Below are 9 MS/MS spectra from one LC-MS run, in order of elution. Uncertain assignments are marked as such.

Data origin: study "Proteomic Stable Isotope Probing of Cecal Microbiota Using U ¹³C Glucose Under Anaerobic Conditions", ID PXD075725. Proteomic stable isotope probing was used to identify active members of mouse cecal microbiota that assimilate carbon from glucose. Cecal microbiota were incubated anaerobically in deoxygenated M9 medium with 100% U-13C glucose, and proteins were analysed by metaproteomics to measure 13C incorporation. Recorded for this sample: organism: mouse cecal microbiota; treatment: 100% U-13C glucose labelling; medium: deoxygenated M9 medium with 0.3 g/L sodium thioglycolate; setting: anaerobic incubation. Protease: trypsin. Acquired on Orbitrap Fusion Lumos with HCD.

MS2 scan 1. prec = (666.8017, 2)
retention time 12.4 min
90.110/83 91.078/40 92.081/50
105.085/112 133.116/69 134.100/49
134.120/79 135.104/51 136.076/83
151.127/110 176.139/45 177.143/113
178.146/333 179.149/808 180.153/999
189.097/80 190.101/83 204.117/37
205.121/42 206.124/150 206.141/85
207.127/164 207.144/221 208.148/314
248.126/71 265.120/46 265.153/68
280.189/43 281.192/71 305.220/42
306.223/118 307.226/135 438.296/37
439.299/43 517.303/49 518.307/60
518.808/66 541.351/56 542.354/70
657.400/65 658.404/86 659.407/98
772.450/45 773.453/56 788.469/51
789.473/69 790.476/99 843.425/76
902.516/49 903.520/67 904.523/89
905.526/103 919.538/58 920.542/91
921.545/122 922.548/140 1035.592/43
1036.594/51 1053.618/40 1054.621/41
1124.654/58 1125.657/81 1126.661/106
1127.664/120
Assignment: NDQGEQMNQIR, probability 60%
Annotated peaks: no ion series assigned

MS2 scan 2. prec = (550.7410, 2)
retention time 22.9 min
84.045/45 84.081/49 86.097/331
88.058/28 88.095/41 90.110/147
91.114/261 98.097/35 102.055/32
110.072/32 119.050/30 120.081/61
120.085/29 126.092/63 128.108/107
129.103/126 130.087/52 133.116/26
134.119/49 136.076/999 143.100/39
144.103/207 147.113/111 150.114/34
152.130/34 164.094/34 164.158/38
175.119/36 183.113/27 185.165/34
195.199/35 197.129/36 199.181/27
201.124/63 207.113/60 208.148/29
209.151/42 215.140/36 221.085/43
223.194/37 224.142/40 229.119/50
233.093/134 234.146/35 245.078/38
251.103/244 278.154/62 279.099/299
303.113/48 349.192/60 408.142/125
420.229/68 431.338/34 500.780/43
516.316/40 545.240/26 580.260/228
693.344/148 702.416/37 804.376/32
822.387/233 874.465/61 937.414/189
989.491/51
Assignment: YDEIC(cam)AAMK, probability 70%
Annotated peaks: 84.045 Imm-E-H2O | 84.081 Imm-K-NH3 | 86.097 Imm-L/I | 102.055 Imm-E | 129.103 y1-H2O | 130.087 y1-NH3 | 136.076 Imm-Y | 147.113 y1 | 245.078 internal-DE | 251.103 a2 | 278.154 y2 | 279.099 b2 | 303.113 internal-C(cam)AA | 349.192 y3 | 408.142 b3 | 420.229 y4 | 580.260 y5 | 693.344 y6 | 804.376 y7-H2O | 822.387 y7 | 937.414 y8

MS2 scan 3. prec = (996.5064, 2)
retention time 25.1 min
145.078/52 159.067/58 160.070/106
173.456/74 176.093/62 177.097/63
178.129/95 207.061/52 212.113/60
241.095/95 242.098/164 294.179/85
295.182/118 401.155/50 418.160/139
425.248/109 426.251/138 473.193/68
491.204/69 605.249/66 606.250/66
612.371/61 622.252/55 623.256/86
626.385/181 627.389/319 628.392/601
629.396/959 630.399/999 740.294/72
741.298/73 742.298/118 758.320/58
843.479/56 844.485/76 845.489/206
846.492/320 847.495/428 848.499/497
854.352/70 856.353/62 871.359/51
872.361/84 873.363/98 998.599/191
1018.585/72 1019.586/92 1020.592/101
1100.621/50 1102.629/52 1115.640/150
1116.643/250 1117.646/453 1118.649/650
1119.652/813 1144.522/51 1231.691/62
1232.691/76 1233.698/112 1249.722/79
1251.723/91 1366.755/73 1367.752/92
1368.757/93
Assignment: none found

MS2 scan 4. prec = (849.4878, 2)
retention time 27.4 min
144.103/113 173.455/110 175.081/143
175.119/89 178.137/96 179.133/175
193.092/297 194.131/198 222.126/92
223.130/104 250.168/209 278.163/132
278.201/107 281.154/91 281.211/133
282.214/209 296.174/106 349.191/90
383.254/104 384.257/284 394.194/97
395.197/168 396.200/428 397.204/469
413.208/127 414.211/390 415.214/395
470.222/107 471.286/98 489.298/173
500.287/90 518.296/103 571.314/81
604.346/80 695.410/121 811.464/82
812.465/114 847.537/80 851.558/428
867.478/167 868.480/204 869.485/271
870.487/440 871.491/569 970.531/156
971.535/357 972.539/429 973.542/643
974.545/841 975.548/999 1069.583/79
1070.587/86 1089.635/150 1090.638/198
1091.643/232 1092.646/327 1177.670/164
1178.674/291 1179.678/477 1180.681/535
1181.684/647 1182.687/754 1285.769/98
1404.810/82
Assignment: none found

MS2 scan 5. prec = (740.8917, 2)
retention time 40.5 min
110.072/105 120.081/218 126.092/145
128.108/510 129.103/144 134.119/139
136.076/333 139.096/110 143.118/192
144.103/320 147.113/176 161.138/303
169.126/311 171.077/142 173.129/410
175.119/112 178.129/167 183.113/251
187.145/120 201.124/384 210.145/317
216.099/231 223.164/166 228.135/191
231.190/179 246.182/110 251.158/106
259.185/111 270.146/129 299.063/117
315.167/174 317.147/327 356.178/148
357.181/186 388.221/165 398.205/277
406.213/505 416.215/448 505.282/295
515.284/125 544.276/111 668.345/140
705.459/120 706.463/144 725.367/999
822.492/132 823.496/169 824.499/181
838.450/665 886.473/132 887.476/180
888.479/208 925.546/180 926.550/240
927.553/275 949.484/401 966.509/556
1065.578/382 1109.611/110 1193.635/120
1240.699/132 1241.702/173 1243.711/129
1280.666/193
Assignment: unassigned

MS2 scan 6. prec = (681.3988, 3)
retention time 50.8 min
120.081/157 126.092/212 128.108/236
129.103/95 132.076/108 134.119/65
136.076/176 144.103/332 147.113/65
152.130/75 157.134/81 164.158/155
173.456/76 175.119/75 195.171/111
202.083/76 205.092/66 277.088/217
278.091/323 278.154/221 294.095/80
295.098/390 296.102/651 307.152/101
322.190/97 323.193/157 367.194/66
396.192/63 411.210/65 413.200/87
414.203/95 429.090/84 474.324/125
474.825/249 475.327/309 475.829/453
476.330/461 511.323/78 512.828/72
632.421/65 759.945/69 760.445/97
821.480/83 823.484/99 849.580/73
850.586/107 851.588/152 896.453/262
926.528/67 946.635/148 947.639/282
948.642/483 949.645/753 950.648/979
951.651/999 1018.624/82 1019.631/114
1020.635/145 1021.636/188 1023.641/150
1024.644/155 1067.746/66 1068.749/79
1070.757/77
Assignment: not identified

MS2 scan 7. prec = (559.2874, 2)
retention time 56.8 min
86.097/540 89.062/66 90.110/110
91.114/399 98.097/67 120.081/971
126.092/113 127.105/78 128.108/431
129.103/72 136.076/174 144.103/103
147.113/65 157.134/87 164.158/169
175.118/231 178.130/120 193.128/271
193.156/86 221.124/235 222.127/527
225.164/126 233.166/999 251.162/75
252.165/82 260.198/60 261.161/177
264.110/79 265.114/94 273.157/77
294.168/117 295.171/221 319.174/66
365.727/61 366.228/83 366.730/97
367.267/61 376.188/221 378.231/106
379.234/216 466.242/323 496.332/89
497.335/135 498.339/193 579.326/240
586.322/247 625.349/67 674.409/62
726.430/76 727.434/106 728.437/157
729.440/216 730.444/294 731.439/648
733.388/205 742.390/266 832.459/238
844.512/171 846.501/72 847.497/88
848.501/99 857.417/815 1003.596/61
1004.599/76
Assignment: FLDYFREK, probability 35%
Annotated peaks: 86.097 Imm-L/I | 120.081 Imm-F | 129.103 y1-H2O | 136.076 Imm-Y | 147.113 y1 | 233.166 a2 | 261.161 b2 | 376.188 b3 | 579.326 y4 | 742.390 y5 | 857.417 y6

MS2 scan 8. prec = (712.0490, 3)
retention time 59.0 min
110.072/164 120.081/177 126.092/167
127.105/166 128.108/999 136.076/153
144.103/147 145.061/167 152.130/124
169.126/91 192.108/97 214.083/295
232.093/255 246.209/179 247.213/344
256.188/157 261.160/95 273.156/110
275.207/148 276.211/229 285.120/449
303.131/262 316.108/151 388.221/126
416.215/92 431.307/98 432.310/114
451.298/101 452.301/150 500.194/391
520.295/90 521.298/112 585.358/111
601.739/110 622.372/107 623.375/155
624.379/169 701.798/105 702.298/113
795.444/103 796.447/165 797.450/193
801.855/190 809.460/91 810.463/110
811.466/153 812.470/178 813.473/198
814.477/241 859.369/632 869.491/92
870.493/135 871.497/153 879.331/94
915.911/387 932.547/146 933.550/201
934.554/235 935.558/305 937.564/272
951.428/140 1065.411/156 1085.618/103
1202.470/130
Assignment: not identified

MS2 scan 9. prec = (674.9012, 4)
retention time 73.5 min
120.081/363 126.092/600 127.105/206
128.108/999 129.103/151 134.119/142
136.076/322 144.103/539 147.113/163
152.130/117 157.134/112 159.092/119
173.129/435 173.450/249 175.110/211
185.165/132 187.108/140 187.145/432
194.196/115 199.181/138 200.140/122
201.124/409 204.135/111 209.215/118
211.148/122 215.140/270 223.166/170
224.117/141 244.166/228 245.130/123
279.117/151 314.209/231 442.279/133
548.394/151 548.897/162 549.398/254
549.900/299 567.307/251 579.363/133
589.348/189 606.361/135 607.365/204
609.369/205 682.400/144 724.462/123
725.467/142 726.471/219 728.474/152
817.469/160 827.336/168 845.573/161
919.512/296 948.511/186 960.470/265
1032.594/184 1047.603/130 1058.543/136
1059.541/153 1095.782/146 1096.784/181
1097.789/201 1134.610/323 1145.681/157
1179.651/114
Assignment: unassigned